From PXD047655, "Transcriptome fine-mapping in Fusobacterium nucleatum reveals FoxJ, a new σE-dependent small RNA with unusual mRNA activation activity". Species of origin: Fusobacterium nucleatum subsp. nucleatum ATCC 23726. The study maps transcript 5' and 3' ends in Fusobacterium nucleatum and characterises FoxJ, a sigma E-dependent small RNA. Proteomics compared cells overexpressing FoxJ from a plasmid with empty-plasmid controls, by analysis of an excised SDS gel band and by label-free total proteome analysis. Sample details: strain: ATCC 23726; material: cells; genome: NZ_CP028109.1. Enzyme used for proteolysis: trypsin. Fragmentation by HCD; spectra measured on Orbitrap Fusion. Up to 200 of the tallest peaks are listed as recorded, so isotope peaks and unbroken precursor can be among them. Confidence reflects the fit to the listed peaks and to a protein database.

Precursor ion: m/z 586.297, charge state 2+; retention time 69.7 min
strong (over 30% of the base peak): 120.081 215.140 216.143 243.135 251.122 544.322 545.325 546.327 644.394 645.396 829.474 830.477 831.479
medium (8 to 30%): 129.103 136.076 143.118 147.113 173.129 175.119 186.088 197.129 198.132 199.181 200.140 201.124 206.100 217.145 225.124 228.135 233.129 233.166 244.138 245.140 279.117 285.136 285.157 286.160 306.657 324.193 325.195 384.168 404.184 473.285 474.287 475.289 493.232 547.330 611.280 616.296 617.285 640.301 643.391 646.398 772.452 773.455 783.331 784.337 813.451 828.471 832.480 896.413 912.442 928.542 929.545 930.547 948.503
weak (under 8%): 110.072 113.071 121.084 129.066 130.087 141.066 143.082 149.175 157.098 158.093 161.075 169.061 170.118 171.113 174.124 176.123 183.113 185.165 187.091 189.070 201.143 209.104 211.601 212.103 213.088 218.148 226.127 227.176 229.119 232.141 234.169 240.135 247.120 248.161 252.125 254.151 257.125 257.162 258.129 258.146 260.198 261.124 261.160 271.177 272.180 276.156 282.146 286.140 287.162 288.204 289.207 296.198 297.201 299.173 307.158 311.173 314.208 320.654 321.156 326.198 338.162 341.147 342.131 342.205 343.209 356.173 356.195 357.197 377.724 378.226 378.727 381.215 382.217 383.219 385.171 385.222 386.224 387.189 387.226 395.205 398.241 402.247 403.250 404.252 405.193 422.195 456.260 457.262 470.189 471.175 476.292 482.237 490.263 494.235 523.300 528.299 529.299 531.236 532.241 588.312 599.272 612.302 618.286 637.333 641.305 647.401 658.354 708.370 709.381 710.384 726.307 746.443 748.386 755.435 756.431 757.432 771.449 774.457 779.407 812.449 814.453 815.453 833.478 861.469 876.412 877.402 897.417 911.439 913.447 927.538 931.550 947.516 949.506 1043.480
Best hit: KFLSDWYGR
Estimated confidence: 0.90
Mods: none | Theoretical neutral mass: 1170.5822 Da | Explained intensity: 9% | Backbone bonds with an ion: 6 of 8 | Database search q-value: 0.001 | Species: Fusobacterium nucleatum
Marked peaks: {"120.081": "imm(F)", "121.084": "imm(F) isotope", "136.076": "imm(Y)", "158.093": "y1-NH3", "175.119": "y1", "176.123": "y1 isotope", "232.141": "y2", "395.205": "y3", "783.331": "y6", "784.337": "y6 isotope", "896.413": "y7", "897.417": "y7 isotope", "1043.480": "y8"}
Probably co-isolated: ELVGQVAANIR, charge 2, m/z 585.34; its peaks: b2 243.135, y2 288.204, b3 342.205, y3 402.247, y4 473.285, y5 544.322, y6 643.391, y7 771.449, y8 828.471, y9 927.538